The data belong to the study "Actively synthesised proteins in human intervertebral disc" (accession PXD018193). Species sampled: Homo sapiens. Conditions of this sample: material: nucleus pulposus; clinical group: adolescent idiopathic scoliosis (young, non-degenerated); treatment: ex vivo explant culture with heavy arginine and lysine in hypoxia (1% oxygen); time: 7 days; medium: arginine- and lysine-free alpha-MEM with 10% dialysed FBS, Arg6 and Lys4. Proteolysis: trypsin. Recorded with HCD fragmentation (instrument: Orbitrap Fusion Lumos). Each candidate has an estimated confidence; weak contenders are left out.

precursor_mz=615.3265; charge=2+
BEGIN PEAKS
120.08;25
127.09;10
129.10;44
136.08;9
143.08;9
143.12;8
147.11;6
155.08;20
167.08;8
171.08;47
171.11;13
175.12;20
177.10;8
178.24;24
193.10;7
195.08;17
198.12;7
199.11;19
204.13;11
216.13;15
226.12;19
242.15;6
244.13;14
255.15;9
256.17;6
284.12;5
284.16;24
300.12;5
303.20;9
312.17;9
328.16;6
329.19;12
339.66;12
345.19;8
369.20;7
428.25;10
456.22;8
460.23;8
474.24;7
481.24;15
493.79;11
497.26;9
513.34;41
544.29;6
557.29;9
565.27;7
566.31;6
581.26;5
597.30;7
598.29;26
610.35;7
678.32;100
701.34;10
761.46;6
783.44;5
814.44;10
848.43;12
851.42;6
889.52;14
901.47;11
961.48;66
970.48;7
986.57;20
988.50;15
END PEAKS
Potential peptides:
1) AGLSSGFIGC(+57.02)VR(+6.02): likely
Observed mass: 1228.638 Da
Assignments: {"immonium F": 120.08, "b3": 242.15, "y4": 497.26, "y5": 610.35, "y7": 814.44, "y8": 901.47, "y9": 988.50}